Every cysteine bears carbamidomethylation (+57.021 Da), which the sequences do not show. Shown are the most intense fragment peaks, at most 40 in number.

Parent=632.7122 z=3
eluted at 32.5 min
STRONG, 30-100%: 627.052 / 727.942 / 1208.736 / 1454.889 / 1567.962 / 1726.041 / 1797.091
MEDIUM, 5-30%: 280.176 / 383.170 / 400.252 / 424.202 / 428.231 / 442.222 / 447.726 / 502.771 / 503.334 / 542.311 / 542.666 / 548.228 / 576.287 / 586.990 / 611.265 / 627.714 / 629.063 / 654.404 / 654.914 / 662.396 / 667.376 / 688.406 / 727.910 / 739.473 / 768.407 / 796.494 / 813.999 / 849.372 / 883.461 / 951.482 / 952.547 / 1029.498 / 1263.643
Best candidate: VATGLFVGLNKGHVVTKR, 0.90
Mass error: +2.2 ppm; Explained intensity: 62%; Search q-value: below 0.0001
Interpreted peaks:
- y4, 503.334
- b11-NH3++, 542.311
- precursor-NH3+++, 627.052
- y12++, 654.404
- b7, 688.406
- y13++, 727.942
- y6, 739.473
- y7, 796.494
- y11, 1208.736
- y13, 1454.889
- y14, 1567.962
- y16, 1726.041
- y17, 1797.091

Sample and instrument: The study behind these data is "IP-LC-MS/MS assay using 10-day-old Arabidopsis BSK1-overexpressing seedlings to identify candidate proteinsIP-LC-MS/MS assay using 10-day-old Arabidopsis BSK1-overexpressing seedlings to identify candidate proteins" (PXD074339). Derived from Arabidopsis thaliana. Conditions of this sample: material: seedlings; time: 10 days; extract: anti-GFP immunoprecipitation. Proteins were cut into peptides with trypsin. Setup: timsTOF Pro, CID.